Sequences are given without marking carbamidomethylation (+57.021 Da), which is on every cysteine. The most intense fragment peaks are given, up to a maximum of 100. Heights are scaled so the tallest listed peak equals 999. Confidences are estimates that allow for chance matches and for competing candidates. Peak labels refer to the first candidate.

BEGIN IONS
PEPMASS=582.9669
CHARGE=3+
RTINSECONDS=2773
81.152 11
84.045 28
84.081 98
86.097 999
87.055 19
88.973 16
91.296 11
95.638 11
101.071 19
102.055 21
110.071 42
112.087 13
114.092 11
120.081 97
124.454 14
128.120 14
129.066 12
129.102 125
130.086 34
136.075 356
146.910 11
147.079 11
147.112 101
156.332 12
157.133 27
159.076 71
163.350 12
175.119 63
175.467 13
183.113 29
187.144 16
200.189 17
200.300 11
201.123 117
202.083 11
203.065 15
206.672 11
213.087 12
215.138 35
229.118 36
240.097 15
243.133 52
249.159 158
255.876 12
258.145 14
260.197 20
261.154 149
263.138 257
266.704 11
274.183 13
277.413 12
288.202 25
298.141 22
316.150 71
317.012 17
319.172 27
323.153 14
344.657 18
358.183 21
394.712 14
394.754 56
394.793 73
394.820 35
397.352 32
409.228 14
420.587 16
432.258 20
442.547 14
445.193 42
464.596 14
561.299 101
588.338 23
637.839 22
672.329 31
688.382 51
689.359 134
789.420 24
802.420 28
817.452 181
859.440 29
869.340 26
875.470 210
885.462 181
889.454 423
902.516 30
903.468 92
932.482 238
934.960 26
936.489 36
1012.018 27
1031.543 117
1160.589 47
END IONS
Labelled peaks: 175.119 [y1 +R] | 319.172 [y3 +SG] | 432.258 [y4 +L] | 561.299 [y5 +E] | 689.359 [y6 +Q] | 817.452 [y7 +K] | 409.228 [y7++] | 932.482 [y8 +D] | 1031.543 [y9 +V] | 1160.589 [y10 +E] | 159.076 [b2 +SA] | 672.329 [y6-NH3] | 258.145 [internal LSG] | 298.141 [internal ISD-H2O] | 316.150 [internal ISD] | 445.193 [internal SDIE] | 84.045 [imm. E-H2O] | 84.081 [imm. K-NH3] | 86.097 [imm. L/I] | 101.071 [imm. Q] | 102.055 [imm. E] | 112.087 [imm. R-NH3]
Peptide: SAISDIEVDKQELSGR (very strong)
PTMs: none | Chemical formula: C72H123N21O29 | Monoisotopic mass: 1745.8796 Da | Mass error: -0.4 ppm | Share of listed intensity explained: 40% | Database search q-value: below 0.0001 | Taxon: Schistosoma mansoni | Measured neutral mass: 1745.879 Da
Apparently also in the isolation window: YLSNRPATPF (2+, m/z 583.30): 263.138 [y2] | 688.382 [y6] | 802.420 [b7] | 889.454 [y8] | 903.468 [b8]

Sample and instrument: Origin (species): Schistosoma mansoni. Sample conditions: material: esophageal fragment of adult worm; time: adult, 45 days after mouse infection. The proteins were cleaved with trypsin. What were the spectra measured on? Q Exactive HF.